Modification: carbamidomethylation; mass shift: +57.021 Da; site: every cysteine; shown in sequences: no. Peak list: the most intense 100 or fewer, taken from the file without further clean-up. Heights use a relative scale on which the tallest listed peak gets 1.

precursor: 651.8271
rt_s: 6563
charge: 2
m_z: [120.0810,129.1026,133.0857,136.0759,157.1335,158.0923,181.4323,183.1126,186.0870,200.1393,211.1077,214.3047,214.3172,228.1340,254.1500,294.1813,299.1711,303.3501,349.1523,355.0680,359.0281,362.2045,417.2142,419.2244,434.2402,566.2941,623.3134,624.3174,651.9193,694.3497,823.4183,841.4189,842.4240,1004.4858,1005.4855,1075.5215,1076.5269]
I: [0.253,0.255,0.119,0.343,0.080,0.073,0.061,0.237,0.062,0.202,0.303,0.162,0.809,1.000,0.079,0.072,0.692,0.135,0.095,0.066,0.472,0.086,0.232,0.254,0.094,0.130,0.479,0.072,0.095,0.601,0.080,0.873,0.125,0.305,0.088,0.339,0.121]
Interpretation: LNAYFAGFGNTK
Probability: 0.99
PTMs: none
Formula: C61H87N15O17
Precursor error: -0.6 ppm
Bond coverage: 8 of 11
Protein match: Ste24 endopeptidase (NAMH_0723, B9L919)
Protein positions: 230-241
Neutral mass: 1301.640 Da
Marked peaks:
- 120.0810: imm(F)
- 129.1026: y1-H2O
- 136.0759: imm(Y)
- 158.0923: int(NA-CO)
- 186.0870: int(NA)
- 200.1393: a2
- 211.1077: b2-NH3
- 228.1340: b2
- 299.1711: b3
- 349.1523: int(NAY)
- 362.2045: y3
- 419.2244: y4
- 566.2941: y5
- 623.3134: y6
- 624.3174: y6 isotope
- 694.3497: y7
- 841.4189: y8
- 842.4240: y8 isotope
- 1004.4858: y9
- 1005.4855: y9 isotope
- 1075.5215: y10
- 1076.5269: y10 isotope

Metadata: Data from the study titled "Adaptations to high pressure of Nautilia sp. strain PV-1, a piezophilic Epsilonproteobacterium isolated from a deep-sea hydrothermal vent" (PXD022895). The origin of the sample is Nautilia sp. PV-1. Cells lysed in Laemmli buffer with sonication and urea, SDS-PAGE gel bands trypsin-digested, peptides desalted on a precolumn and separated on a 75 µm nano column; label-free spectral counting on Q Exactive HF with nanoelectrospray. Conditions of this sample: strain: PV-1; material: cells; genome: NZ_CP026530. The peptides result from digestion with trypsin. What were the spectra measured on? Q Exactive HF.